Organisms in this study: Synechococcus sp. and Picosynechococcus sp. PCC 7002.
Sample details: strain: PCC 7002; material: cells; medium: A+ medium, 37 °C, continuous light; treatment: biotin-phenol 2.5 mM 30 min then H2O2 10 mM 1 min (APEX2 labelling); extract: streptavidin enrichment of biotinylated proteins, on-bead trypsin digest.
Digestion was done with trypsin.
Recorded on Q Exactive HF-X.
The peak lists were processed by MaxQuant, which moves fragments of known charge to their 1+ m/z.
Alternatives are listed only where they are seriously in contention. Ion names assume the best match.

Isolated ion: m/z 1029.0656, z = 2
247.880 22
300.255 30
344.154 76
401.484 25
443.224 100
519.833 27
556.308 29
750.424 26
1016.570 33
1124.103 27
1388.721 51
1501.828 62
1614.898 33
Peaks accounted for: 1016.57: y_10, 1388.72: y_14, 1501.83: y_15 +I, 1614.90: y_16 +I, 344.15: b_3 +NTQ, 443.22: b_4 +V, 556.31: b_5 +I
Possible identities:
* NTQVIISGIDKEVVGNTAAK, 90%
PTMs: none
Calculated monoisotopic mass: 2056.1164 Da
Explained intensity: 71%
Bond coverage: 5 of 19
Precursor neutral mass: 2056.117 Da
Order not fixed by the main ion series: N1-Q3, S7-D10, K11-K20